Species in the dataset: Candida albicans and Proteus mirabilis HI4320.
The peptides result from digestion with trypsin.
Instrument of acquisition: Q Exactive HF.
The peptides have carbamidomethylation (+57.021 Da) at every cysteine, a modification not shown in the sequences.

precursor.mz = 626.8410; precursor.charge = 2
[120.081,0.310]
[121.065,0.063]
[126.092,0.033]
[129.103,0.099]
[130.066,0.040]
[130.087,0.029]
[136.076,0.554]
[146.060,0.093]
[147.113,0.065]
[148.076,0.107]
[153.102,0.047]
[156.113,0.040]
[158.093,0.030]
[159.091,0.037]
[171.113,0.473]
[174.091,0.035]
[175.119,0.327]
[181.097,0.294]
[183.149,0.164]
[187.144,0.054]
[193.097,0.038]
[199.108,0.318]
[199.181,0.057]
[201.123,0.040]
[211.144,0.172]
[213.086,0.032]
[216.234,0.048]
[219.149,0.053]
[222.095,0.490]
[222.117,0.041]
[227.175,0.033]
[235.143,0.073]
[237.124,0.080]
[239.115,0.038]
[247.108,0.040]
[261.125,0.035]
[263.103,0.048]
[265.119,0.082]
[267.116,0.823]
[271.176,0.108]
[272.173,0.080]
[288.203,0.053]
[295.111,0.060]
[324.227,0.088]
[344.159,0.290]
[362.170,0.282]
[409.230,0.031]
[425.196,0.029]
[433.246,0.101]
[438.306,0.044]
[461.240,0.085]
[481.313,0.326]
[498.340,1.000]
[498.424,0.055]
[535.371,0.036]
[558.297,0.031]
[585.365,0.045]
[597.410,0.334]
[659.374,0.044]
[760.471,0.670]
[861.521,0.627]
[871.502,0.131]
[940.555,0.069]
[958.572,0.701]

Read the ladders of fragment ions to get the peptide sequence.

The precursor ion (m/z 626.8410, charge 2+) has a neutral mass of 1251.667 Da.

The y series is read from the C-terminus and starts from water plus a proton (19.018):
y1 175.119: +156.101 = R
y2 288.203: +113.084 = L/I
y4 498.340: +210.137 = a mass that would fit L/I + P
y5 597.410: +99.070 = V
y6 760.471: +163.061 = Y
y7 861.521: +101.050 = T
y8 958.572: +97.051 = P
Remainder from the last y ion to MH+: 294.10 = a mass that would fit F + M(+15.99), or M + Y

These steps get as far as [294.10 Da]PTYV[210.137 Da]LR, leaving the gaps open. Each L may be isoleucine.

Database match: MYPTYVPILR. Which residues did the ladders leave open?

- MY: calculated 294.104, observed 294.10
- PI: calculated 210.137, observed 210.137
Peptide mass: 1251.669 Da (calculated).

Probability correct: 0.99
Ions assigned:
m/z 136.076: immonium Y
m/z 158.093: y_1-NH3
m/z 171.113: internal-PT-CO
m/z 175.119: y_1
m/z 181.097: internal-PT-H2O
m/z 183.149: internal-PI-CO
m/z 199.108: internal-PT
m/z 199.181: internal-IL-CO
m/z 211.144: internal-PI
m/z 227.175: internal-IL
m/z 237.124: internal-TY-CO
m/z 247.108: internal-TY-H2O
m/z 261.125: internal-YP
m/z 265.119: internal-TY
m/z 267.116: a_2
m/z 271.176: y_2-NH3
m/z 288.203: y_2
m/z 295.111: b_2
m/z 324.227: internal-PIL
m/z 344.159: internal-YPT-H2O
m/z 362.170: internal-YPT
m/z 461.240: internal-PTYV
m/z 481.313: y_4-NH3
m/z 498.340: y_4
m/z 597.410: y_5
m/z 760.471: y_6
m/z 861.521: y_7
m/z 940.555: y_8-H2O
m/z 958.572: y_8